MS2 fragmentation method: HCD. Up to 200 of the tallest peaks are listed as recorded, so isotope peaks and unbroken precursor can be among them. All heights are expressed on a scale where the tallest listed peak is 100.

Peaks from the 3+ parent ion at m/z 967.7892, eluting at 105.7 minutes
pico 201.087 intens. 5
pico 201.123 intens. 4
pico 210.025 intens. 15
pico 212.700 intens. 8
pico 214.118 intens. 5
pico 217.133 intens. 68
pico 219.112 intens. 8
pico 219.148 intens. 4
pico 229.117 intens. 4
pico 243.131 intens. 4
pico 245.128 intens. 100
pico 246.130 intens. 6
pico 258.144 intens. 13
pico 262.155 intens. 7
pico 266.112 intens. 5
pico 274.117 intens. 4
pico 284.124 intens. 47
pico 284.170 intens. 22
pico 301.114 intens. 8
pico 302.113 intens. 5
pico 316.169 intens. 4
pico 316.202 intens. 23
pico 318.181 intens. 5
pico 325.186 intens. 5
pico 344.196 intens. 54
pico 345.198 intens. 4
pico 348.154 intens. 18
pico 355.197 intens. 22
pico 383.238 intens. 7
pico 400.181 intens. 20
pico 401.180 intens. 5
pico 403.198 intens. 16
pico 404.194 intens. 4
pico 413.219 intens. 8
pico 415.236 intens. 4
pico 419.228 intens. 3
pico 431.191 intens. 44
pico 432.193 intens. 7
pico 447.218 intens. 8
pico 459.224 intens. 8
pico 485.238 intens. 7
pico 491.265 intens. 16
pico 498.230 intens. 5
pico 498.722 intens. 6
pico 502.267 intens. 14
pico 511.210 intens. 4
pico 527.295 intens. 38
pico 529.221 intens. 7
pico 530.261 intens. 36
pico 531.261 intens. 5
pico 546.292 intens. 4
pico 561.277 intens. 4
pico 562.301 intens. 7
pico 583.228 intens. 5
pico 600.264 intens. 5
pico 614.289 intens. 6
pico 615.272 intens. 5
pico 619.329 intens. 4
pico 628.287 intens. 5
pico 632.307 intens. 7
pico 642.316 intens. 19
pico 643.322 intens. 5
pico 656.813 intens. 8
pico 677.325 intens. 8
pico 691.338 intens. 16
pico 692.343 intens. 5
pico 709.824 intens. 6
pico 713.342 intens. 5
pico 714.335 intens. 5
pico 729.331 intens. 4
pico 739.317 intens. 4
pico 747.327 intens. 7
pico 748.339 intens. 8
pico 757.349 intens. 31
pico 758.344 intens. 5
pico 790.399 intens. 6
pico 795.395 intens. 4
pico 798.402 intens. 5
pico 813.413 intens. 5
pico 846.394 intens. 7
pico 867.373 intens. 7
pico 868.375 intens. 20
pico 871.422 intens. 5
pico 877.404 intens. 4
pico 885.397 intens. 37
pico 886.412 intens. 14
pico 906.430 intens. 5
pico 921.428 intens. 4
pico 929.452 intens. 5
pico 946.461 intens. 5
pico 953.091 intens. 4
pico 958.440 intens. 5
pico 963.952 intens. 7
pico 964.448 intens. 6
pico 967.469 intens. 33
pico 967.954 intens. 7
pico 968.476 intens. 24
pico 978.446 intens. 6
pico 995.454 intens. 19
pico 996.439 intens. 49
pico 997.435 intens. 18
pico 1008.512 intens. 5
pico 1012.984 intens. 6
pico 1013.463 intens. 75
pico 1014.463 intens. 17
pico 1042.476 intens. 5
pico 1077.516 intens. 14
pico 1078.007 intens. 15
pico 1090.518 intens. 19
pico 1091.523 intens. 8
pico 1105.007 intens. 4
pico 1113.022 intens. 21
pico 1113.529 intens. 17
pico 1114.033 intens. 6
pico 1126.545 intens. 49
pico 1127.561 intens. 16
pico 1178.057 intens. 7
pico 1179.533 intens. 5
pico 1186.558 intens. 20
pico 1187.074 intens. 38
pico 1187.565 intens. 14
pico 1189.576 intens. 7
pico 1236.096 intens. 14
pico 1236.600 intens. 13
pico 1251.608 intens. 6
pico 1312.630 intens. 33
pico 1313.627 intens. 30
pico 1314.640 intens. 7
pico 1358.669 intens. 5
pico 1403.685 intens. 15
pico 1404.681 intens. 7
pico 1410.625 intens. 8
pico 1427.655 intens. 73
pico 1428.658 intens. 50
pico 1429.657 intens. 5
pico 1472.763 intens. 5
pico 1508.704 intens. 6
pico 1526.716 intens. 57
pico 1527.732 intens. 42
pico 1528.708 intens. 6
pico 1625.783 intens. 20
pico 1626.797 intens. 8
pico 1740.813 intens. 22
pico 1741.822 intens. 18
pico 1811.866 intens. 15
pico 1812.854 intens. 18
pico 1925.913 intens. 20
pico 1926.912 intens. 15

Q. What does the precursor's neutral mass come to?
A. 2900.346 Da, the result of (m/z minus 1.00728) times 3.

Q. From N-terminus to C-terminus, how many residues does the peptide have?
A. It contains 26 residues.

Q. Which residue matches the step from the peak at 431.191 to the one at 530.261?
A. Subtraction gives 99.070, which matches the residue mass of valine (V) (99.068).

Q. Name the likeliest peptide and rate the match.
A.
- DAPFVFAEVNADVVDWIQQDDGSVHK (0.99)

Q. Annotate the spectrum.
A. 245.128 is internal PF, 1013.463 is y9, 1427.655 is y12, 217.133 is internal PF-CO, 1526.716 is y13, 344.196 is internal PFV, 1428.658 is y12 isotope, 1126.545 is y10, 996.439 is y9-NH3, 284.124 is b3, 431.191 is b4, 1527.732 is y13 isotope, 527.295 is y5, 885.397 is y8, 530.261 is b5, 1312.630 is y11, 757.349 is y7, 1313.627 is y11 isotope, 284.170 is y2, 1740.813 is y15, 1113.022 is y20(2+), 1625.783 is y14, 1925.913 is y17, 1186.558 is y21(2+), 400.181 is internal VNAD, 868.375 is y8-NH3, 995.454 is y9-H2O, 1090.518 is b10, 642.316 is y6, 997.435 is y9-NH3 isotope, 1741.822 is y15 isotope, 348.154 is internal FAE, 1014.463 is y9 isotope, 1113.529 is y20(2+) isotope, 491.265 is internal PFVF, 403.198 is a4, 1811.866 is y16, 1926.912 is y17 isotope, 1236.096 is y22(2+), 1077.516 is y19(2+), 502.267 is a5, 1236.600 is y22(2+) isotope, 1410.625 is y12-NH3, 219.112 is internal FA, 301.114 is internal NAD, 677.325 is b6, 656.813 is y11(2+), 1091.523 is b10 isotope, 1626.797 is y14 isotope, 383.238 is y3, 432.193 is b4 isotope, 1178.057 is y21-NH3(2+), 1314.640 is y11 2nd isotope, 562.301 is internal PFVFA, 1012.984 is y18(2+), 1508.704 is y13-H2O, 246.130 is internal PF isotope, 498.722 is y9-NH3(2+), 1114.033 is y20(2+) 2nd isotope, 643.322 is y6 isotope, 302.113 is internal DW, 531.261 is b5 isotope, 1429.657 is y12 2nd isotope, 401.180 is internal VDW, 906.430 is y16(2+), 714.335 is y12(2+), 266.112 is b3-H2O, 498.230 is y9-H2O(2+), 318.181 is internal VFA, 214.118 is internal VN, 201.087 is internal AE, 929.452 is y25(3+), 345.198 is internal PFV isotope, 877.404 is b8, 415.236 is internal APFV, 229.117 is internal EV, 201.123 is internal EV-CO, 274.117 is internal DW-CO